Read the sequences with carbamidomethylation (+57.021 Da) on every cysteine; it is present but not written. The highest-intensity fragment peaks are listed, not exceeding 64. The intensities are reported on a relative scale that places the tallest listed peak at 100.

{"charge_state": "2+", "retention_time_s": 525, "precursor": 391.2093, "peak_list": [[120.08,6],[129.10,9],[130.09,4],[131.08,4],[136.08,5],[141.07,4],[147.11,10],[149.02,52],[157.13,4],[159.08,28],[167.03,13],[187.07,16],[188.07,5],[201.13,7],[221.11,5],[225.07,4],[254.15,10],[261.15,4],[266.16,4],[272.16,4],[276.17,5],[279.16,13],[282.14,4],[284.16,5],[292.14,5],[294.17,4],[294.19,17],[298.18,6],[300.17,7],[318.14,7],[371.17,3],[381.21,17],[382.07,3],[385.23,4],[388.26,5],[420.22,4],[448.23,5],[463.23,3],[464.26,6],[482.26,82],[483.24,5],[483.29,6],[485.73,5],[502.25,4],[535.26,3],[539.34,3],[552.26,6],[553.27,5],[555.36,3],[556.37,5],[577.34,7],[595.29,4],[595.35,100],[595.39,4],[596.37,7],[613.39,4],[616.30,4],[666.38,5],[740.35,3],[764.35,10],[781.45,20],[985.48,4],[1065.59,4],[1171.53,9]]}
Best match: DAITSFK
Confidence in the match: very high
Modified residues: none | Molecular formula: C35H56N8O12 | Monoisotopic mass: 780.4018 Da | Explained intensity: 49% | Cleavages seen: 6 of 6 | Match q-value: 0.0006 | Protein: Pyruvate dehydrogenase E1 component subunit alpha (A0A0K0EKS3) | Precursor neutral mass: 780.404 Da
Ions assigned: 595.35 is y5+, 482.26 is y4+, 159.08 is a2+, 294.19 is y2+, 381.21 is y3+, 187.07 is b2+, 147.11 is y1+, 577.34 is y5-H2O+, 120.08 is Imm-F, 464.26 is y4-H2O+, 298.18 is y5++, 666.38 is y6+, 130.09 is y1-NH3+, 272.16 is a3+

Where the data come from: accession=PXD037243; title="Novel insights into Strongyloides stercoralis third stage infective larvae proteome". Sample: Strongyloides stercoralis. Experimental condition: material: infective third-stage larvae (iL3); time: 3 days agar plate culture; extract: RapiGest SF in TEAB lysate, tryptic digest. enzyme=trypsin. MS used: TripleTOF 5600.